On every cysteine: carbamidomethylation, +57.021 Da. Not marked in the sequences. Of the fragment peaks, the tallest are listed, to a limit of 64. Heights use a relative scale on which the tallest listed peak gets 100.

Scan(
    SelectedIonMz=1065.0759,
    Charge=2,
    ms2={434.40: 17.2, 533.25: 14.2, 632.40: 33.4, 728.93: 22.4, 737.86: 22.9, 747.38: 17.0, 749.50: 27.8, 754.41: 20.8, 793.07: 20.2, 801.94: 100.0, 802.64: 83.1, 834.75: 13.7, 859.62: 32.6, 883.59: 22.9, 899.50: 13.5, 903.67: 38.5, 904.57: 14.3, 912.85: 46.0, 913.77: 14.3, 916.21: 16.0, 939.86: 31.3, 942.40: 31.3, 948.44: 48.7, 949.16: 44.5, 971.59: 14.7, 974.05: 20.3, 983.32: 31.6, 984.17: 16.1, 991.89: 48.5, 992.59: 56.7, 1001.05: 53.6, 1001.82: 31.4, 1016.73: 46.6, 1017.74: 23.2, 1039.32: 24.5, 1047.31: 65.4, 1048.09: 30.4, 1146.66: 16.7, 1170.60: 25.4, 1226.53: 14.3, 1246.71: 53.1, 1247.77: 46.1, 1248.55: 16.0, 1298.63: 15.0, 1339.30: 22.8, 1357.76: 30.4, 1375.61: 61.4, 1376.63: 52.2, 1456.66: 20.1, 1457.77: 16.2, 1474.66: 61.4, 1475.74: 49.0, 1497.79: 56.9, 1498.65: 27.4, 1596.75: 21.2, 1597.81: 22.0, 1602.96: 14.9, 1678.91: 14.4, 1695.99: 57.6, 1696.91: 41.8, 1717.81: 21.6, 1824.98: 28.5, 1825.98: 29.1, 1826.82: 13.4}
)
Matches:
- ANLLDKVETEIRDVVEASK | 99%
Molecular formula: C91H157N25O33; Monoisotopic mass: 2128.1376 Da; Intensity explained: 56%; Bond coverage: 13 of 18; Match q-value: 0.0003; Observed mass: 2128.137 Da; Residues whose order the peaks leave open: A1-L3, T9-E10, A17-K19
Annotation: 434.40 y(4), 533.25 y(5), 632.40 y(6), 747.38 y(7), 903.67 y(8), 1016.73 y(9), 1246.71 y(11), 1375.61 y(12), 1474.66 y(13), 737.86 y(13)^2, 1602.96 y(14), 801.94 y(14)^2, 1717.81 y(15), 859.62 y(15)^2, 916.21 y(16)^2, 754.41 b(7), 883.59 b(8), 1226.53 b(11), 1497.79 b(13), 749.50 b(13)^2, 1596.75 b(14), 1695.99 b(15), 1824.98 b(16), 728.93 y(13)-18^2, 793.07 y(14)-18^2, 1678.91 b(15)-17, 904.57 y(8)+i, 1017.74 y(9)+i, 1247.77 y(11)+i, 1376.63 y(12)+i, 1475.74 y(13)+i, 1498.65 b(13)+i, 1597.81 b(14)+i, 1696.91 b(15)+i, 1825.98 b(16)+i

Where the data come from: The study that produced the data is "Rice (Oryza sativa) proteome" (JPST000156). Sample from Oryza sativa. Recorded for this sample: material: undifferentiated cultured cells; extract: tryptic digest. Digest: trypsin. Measurements were performed with LTQ Orbitrap as the instrument. Fragment masses are of low resolution, good to about 0.5 m/z.